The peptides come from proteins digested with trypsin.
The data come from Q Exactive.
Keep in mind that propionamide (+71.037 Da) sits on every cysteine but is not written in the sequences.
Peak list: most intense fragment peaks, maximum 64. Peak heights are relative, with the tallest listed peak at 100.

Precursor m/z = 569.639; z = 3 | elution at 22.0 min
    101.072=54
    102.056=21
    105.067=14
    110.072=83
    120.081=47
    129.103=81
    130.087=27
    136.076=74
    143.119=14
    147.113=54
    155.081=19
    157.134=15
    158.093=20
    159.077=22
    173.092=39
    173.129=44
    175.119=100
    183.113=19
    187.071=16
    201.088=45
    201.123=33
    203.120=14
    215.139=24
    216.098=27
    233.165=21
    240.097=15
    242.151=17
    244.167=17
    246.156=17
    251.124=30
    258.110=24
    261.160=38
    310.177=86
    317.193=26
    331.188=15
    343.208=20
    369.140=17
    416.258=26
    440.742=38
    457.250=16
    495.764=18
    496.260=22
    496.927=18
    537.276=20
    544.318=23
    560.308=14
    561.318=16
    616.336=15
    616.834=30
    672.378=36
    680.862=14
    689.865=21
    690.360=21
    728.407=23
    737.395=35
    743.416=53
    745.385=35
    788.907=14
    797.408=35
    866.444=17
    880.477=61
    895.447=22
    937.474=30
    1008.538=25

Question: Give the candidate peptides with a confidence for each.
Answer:
* LSQEQLQHAQQVAAR [confident, 99%]

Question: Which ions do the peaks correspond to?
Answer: 101.072 (immonium Q) | 102.056 (immonium E) | 110.072 (immonium H) | 158.093 (y1-17) | 173.129 (a2) | 175.119 (y1) | 183.113 (b2-18) | 201.123 (b2) | 216.098 (internal-SQ) | 240.097 (internal-QE-18) | 242.151 (internal-QL) | 246.156 (y2) | 258.110 (internal-QE) | 317.193 (y3) | 416.258 (y4) | 440.742 (y8(2+)) | 496.260 (y9-17(2+)) | 544.318 (y5) | 561.318 (y10(2+)) | 616.834 (y11-17(2+)) | 672.378 (y6) | 680.862 (y12-18(2+)) | 689.865 (y12(2+)) | 690.360 (y12(2+) M+1) | 743.416 (y7) | 745.385 (y13-17(2+)) | 797.408 (y14(2+)) | 880.477 (y8) | 1008.538 (y9)

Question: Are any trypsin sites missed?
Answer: No.

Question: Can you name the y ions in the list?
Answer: y1, y2, y3, y4, y5, y6, y7, y8, y9, y10, y12 and y14.